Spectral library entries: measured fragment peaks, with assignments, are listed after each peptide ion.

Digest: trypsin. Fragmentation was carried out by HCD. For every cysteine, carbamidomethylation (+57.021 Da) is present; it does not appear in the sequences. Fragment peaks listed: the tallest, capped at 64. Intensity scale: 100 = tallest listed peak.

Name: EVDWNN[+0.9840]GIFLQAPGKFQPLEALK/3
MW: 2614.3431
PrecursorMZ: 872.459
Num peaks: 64
120.081 14 Imm-F
129.102 13 y1-H2O
130.065 10
147.113 15 y1
159.092 79 Imm-W
183.113 41
201.123 100 a2
211.107 37 b2-H2O
229.118 20 b2
233.164 7
242.149 7 internal-LQ
260.196 8 y2
274.118 32 internal-DW-CO
283.176 10 internal-PGK
284.103 20
302.112 26 internal-DW
326.134 41 b3-H2O
331.233 20 y3
344.144 24 b3
389.215 12 internal-FLQ
416.154 9 internal-DWN
460.272 11 y4
484.218 34
502.230 11 a4
512.213 13 b4-H2O
530.222 7 b4
558.301 9 internal-PGKFQ
614.357 30 y11++
649.877 16 y12++
670.414 39 y6
705.389 9 y13-NH3++
713.903 8 y13++
770.451 19 y14++
798.301 9 b7-H2O
843.981 51 y15++
897.474 10
900.515 8 y16++
929.036 34 y17++
929.537 51 y17++ isotope
945.545 15 y8
946.526 9
968.528 15
969.518 11
986.549 43 y18++
1035.058 18 y19-NH3++
1040.542 8
1043.572 58 y19++
1081.585 9
1128.599 9
1130.645 8 y10
1136.622 11 y20++
1137.109 15
1185.606 8 y21-NH3++
1187.617 7
1194.129 20 y21++
1194.615 29
1227.708 91 y11
1298.745 34 y12
1300.727 9
1409.781 16 y13-NH3
1426.811 11 y13
1427.766 11
1539.877 7 y14
1686.928 10 y15
Confidence: almost certain